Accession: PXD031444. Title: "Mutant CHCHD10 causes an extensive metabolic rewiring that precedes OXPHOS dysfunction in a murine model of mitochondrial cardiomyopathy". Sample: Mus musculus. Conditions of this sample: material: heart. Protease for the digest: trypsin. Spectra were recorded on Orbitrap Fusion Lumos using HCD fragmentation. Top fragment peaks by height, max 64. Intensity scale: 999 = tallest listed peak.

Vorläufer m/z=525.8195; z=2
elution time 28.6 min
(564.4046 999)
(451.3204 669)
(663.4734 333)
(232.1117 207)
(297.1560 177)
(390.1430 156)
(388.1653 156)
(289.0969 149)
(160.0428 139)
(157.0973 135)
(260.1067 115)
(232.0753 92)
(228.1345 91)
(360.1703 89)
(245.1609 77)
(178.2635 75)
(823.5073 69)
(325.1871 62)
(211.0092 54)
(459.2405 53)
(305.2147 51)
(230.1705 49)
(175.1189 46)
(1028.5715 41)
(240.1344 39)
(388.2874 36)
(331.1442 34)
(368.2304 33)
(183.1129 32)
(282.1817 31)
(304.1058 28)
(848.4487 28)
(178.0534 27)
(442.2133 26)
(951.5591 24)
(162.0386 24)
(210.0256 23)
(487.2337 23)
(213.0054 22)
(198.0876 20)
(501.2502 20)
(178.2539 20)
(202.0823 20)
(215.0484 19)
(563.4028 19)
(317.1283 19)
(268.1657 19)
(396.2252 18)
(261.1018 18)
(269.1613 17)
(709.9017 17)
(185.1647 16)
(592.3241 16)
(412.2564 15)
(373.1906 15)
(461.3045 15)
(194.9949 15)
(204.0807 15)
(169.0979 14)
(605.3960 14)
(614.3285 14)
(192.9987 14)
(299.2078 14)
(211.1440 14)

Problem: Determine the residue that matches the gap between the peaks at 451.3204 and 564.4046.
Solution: gap=113.0842; residue=leucine or isoleucine (L/I); residue mass=113.0841

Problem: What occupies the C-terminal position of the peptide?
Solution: Lysine, written K.

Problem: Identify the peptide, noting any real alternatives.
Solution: VGAC(cam)VLK(tmtpro)
Posterior probability: 99%

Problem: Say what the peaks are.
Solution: {"157.0973": "b2", "204.0807": "internal AC(cam)-CO", "228.1345": "b3", "232.0753": "internal AC(cam)", "232.1117": "internal C(cam)V-CO", "260.1067": "internal C(cam)V", "289.0969": "internal GAC(cam)", "305.2147": "whole tag", "331.1442": "internal AC(cam)V", "360.1703": "a4", "373.1906": "internal C(cam)VL", "388.1653": "b4", "412.2564": "y4++", "451.3204": "y1", "459.2405": "a5", "487.2337": "b5", "564.4046": "y2", "663.4734": "y3", "823.5073": "y4", "951.5591": "y6"}

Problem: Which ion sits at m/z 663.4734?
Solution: For m/z 663.4734, the assignment is y3: the last 3 residues (VLK), charge 1+.